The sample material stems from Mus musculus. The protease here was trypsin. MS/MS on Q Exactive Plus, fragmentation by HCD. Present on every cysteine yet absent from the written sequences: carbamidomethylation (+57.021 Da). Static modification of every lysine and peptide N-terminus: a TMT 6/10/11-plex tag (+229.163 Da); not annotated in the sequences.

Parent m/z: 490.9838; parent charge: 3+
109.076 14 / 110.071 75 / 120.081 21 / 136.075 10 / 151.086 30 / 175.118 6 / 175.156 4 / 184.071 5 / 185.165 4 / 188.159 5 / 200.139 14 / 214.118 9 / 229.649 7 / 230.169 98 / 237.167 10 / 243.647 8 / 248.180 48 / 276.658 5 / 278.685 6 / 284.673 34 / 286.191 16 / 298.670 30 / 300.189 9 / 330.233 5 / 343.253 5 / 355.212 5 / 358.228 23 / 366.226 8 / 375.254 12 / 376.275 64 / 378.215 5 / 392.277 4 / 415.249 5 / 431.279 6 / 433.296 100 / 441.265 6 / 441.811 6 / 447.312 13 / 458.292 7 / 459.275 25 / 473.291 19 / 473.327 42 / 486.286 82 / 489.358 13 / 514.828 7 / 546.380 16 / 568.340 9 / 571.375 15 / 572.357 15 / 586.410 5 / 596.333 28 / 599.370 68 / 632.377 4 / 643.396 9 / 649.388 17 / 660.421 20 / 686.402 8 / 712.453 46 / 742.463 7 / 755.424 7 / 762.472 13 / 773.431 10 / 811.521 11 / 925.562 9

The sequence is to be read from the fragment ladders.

Taking the precursor at m/z 490.9838 with its charge of 3+, we get a neutral mass of 1469.930 Da.

Take water plus a proton (19.018) as the start and read the y series from the C-terminus:
y1 376.275: +357.257 = K(+229.16)
y2 433.296: +57.021 = G
y3 546.380: +113.084 = L/I
y4 660.421: +114.041 = N
Mass difference, last y ion to MH+: 810.52 = an unresolved gap

b series, N-terminal residue first, counted from a proton (1.007):
b1 358.228: +357.221 = Q with the terminal +229.16
b2 486.286: +128.058 = Q
b3 599.370: +113.084 = L/I
b4 712.453: +113.083 = L/I
b5 811.521: +99.068 = V
b6 925.562: +114.041 = N
Spacing between the final b ion and MH+ minus water: 527.36 = an unresolved gap

The matched peptide is QQILVNIGK, calculated mass 1469.934 Da. Caveat: nothing in these steps tells L from I.

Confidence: high
Peak labels: 433.30 = y2 | 230.17 = tag ion | 486.29 = b2 | 599.37 = b3 | 376.28 = y1 | 712.45 = b4 | 358.23 = b1 | 660.42 = y4 | 546.38 = y3 | 571.38 = a3 | 811.52 = b5 | 925.56 = b6 | 643.40 = y4-17 | 458.29 = a2 | 742.46 = y5-17 | 330.23 = a1